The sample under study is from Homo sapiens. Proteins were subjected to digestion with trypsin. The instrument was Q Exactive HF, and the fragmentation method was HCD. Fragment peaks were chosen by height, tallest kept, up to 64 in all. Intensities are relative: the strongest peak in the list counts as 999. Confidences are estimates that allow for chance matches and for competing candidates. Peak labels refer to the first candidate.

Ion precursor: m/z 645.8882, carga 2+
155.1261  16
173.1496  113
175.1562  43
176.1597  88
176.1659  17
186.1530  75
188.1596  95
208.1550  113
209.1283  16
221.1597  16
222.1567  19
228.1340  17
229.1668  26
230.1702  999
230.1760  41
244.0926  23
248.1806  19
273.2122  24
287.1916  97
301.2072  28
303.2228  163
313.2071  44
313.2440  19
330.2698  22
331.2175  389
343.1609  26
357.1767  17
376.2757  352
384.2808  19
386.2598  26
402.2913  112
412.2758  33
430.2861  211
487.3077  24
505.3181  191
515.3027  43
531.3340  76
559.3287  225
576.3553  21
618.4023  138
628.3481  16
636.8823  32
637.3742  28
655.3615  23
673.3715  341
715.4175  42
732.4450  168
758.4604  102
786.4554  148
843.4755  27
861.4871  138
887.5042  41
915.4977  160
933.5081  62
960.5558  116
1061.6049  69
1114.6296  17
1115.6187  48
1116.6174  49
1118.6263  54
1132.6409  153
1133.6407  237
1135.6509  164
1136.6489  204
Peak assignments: 376.2757: y1 +K(tmt); 505.3181: y2 +E; 618.4023: y3 +L; 732.4450: y4 +N; 861.4871: y5 +E; 960.5558: y6 +V; 331.2175: b1 +(tmt)-T; 430.2861: b2 +V; 559.3287: b3 +E; 673.3715: b4 +N; 786.4554: b5 +L; 915.4977: b6 +E; 487.3077: y2-18; 715.4175: y4-17; 843.4755: y5-18; 412.2758: b2-18; 655.3615: b4-18; 303.2228: a1; 402.2913: a2; 531.3340: a3; 758.4604: a5; 887.5042: a6; 636.8823: parent-18^2; 637.3742: parent-17^2; 228.1340: NL internal; 244.0926: EN internal; 343.1609: VEN internal; 357.1767: ENL internal; 230.1702: cleaved tag
Possible sequences:
1. (tmt)-TVENLEK(tmt): 0.99
PTMs: a TMT 6/10/11-plex tag on the N-terminus and a TMT 6/10/11-plex tag on K7
Chemical formula: C51[13C]8H101N11[15N]2O18
Calculated monoisotopic mass: 1289.7597 Da
Precursor error: +1.7 ppm
Bonds covered: 6 of 6
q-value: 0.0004
Protein: Cytosolic purine 5'-nucleotidase (NT5C2, P49902)
Organism: Homo sapiens
Observed mass: 1289.762 Da